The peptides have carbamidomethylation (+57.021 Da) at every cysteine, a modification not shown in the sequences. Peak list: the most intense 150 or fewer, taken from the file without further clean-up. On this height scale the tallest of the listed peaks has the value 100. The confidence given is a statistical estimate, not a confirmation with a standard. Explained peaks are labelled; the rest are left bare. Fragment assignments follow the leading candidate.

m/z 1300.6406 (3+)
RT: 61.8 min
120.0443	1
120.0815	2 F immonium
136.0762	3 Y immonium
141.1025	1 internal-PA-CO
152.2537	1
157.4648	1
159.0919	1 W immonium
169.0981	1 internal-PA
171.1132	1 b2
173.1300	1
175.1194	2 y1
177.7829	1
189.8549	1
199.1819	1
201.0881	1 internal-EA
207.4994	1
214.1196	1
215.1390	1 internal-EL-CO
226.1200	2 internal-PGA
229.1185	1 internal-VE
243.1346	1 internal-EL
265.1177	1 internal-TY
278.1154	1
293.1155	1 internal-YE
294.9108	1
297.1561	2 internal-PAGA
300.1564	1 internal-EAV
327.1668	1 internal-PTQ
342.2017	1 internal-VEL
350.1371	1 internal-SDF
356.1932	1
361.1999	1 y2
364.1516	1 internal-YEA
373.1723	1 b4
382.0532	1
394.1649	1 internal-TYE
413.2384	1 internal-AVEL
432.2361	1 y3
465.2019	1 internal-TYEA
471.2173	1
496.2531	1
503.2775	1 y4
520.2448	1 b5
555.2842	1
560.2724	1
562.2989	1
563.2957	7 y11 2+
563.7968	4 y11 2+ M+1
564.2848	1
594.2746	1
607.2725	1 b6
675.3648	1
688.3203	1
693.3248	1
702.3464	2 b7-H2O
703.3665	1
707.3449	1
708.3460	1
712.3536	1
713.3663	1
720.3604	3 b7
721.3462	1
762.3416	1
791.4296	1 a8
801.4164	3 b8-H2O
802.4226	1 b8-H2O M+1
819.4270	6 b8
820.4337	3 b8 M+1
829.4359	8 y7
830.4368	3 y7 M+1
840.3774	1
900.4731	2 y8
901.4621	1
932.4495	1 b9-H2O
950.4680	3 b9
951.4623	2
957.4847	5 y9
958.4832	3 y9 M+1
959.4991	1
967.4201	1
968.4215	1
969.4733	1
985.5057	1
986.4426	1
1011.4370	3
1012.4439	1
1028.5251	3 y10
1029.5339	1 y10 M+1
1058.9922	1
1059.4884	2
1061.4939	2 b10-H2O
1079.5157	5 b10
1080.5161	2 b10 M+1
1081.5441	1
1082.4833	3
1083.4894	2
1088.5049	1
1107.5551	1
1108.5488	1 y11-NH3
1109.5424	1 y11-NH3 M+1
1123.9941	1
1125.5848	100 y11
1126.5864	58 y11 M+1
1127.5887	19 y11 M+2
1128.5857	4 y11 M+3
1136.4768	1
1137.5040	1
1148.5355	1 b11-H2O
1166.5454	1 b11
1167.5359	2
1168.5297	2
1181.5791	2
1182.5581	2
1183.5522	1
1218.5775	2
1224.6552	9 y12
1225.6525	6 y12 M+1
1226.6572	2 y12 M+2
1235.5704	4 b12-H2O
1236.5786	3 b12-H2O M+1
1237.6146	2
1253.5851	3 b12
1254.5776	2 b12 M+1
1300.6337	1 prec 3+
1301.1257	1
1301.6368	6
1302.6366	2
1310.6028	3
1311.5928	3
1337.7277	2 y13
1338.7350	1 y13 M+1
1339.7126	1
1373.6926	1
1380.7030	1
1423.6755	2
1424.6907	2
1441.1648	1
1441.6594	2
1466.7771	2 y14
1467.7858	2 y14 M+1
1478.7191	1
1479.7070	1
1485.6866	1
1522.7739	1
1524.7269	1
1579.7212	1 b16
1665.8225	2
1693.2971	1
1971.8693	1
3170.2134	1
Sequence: LGSDFSLVMESSPGATGSFTYEAVELVPAGAPTQAAWR, 90%
Modified residues: none
Bond coverage: 23 of 37
Order not fixed by the main ion series: L1-G2, S3-D4, P13-T16, G17-V24, P32-Q34

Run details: The sample analysed here came from Homo sapiens. Peptides were fragmented with HCD.